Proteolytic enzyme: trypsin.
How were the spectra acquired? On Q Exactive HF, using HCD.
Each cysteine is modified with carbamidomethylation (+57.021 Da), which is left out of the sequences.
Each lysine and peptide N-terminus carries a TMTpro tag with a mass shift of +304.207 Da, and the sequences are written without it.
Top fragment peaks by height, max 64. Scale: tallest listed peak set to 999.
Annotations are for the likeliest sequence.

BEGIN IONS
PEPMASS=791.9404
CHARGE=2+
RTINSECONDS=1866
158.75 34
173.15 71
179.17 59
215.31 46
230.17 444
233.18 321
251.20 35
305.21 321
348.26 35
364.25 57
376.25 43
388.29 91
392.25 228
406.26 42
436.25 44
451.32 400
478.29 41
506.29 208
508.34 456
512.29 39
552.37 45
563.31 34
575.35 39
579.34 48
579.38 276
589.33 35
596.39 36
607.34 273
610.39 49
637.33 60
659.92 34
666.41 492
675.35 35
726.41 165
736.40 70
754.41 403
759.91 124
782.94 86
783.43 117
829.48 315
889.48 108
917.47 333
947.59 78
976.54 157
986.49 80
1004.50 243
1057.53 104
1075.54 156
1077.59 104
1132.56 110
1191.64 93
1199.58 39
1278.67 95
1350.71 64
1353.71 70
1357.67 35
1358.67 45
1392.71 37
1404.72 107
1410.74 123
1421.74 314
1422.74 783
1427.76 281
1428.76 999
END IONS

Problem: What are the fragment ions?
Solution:
y1 +K: 451.32
y2 +G: 508.34
y3 +A: 579.38
y4 +S: 666.41
y5 +Y: 829.48
y6 +F: 976.54
y7 +T: 1077.59
y8 +N: 1191.64
b1 +S: 392.25
b2 +N: 506.29
b3 +T: 607.34
b4 +F: 754.41
b5 +Y: 917.47
b6 +S: 1004.50
b7 +A: 1075.54
b8 +G: 1132.56
b3-H2O: 589.33
b4-H2O: 736.40
b6-H2O: 986.49
b7-H2O: 1057.53
a1: 364.25
a2: 478.29
a3: 579.34
a4: 726.41
a5: 889.48
prec-H2O^2: 782.94
prec-NH3^2: 783.43
cleaved tag: 305.21

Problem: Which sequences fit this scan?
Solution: SNTFYSAGK
Assignment confidence: 99%
Next best: none

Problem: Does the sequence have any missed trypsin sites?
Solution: No missed sites.

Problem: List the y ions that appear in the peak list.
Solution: y1, y2, y3, y4, y5, y6, y7 and y8.

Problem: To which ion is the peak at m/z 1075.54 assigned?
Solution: The m/z 1075.54 peak is b7, meaning the first 7 residues (SNTFYSA), charge 1+.